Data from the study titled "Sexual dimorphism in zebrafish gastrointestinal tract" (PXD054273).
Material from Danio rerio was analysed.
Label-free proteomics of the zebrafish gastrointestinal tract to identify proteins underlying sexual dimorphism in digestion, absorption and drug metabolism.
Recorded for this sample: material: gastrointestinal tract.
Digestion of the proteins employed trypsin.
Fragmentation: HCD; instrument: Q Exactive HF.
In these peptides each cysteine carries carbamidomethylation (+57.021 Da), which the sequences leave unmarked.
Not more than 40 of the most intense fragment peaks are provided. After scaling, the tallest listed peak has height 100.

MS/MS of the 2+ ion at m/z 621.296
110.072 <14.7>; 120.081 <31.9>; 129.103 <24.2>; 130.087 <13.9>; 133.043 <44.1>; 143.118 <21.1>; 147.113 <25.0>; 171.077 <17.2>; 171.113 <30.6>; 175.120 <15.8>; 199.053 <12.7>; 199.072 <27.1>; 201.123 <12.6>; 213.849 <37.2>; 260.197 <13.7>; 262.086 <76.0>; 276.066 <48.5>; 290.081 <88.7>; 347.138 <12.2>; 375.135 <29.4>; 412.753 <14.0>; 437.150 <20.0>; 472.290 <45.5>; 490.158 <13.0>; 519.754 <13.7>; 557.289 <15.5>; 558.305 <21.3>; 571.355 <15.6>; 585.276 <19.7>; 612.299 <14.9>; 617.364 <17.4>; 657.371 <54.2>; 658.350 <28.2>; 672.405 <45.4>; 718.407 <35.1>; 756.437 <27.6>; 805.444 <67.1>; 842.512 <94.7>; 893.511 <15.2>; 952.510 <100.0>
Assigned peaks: 147.11 (y1); 260.20 (y2); 617.36 (y6); 718.41 (y7); 805.44 (y8); 952.51 (y9); 290.08 (b2); 437.15 (b3); 129.10 (y1-H2O); 130.09 (y1-NH3); 133.04 (a1); 262.09 (a2); 120.08 (immonium F)
Assignment: CEFSTTNAAIK - 99%
Elemental formula: C52H84N14O19S
Calculated mass: 1240.5758 Da
Matched intensity: 44%
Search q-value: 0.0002
Protein: Saxitoxin and tetrodotoxin-binding protein 2 (LOC795897, A0A8M1QLM0)
Location: 86-96
Taxon: Danio rerio
Order taken from the database: C1-E2, T6-A9